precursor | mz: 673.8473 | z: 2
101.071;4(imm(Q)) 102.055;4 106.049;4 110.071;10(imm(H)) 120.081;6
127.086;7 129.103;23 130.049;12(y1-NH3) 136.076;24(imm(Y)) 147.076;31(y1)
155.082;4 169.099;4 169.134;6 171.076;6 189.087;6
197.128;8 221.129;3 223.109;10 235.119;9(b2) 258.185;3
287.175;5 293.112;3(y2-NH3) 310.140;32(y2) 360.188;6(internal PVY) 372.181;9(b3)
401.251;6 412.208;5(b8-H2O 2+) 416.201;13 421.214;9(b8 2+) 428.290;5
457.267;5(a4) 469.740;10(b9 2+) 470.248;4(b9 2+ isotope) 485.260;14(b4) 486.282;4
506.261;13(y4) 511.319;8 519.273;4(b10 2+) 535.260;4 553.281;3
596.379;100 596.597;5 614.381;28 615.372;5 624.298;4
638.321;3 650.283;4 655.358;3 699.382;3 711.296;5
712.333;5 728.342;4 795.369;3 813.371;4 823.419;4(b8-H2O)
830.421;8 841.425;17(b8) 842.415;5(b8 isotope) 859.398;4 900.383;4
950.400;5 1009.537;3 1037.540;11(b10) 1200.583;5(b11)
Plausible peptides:
1. PHHIPTSAPVYQ [almost certain, 99%]
Mods: none
Elemental formula: C62H91N17O17
Calculated mass: 1345.6779 Da
Precursor mass error: +1.6 ppm
From protein: LIM and SH3 domain protein 1 (LASP1, Q14847)
Order not shown by the fragments: P1-H2, P5-A8

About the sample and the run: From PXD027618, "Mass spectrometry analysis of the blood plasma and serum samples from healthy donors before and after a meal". Source organism: Homo sapiens. The sample: material: blood serum; clinical group: healthy; extract: endogenous peptides (below 10 kDa ultrafiltrate, C18 desalted). Measurement was carried out with no protease digestion. Recorded on Q Exactive HF.